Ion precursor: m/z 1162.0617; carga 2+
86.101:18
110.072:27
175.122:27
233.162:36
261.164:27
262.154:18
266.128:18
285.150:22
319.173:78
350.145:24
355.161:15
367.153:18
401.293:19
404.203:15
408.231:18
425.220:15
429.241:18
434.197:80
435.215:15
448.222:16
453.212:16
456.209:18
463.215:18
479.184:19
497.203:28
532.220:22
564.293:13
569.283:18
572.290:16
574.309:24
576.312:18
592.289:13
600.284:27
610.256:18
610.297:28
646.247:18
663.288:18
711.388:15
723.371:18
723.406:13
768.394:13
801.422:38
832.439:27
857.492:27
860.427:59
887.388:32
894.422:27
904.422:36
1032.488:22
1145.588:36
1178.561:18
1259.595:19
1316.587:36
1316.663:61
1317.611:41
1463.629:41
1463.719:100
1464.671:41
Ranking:
- IFFSDIHFGNIQQINDDGSR | almost certain
Modified residues: none
Chemical formula: C103H151N29O33
Calculated monoisotopic mass: 2322.1029 Da
Cleavages seen: 13 of 19
Protein match: Prolow-density lipoprotein receptor-related protein 1 (LRP1, Q07954)
Protein's organism: Homo sapiens
Precursor neutral mass: 2322.109 Da
Residues whose order the peaks leave open: I1-F2, S4-D5, F8-G9, Q13-D16
Labelled peaks: 110.072 (imm(H)) | 175.122 (y1) | 233.162 (a2) | 261.164 (b2) | 262.154 (y2) | 319.173 (y3) | 408.231 (b3) | 434.197 (y4) | 453.212 (internal SDIH) | 497.203 (internal FFSD) | 592.289 (b5-H2O) | 610.297 (b5) | 646.247 (y6-NH3) | 723.371 (b6) | 832.439 (a7) | 860.427 (b7) | 887.388 (y8-NH3) | 904.422 (y8) | 1032.488 (y9) | 1178.561 (b10) | 1259.595 (y11) | 1463.719 (y13)

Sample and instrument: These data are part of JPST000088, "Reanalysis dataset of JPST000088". The sample comes from Homo sapiens. Protein digestion was performed with trypsin. The peptides were measured on TripleTOF 5600.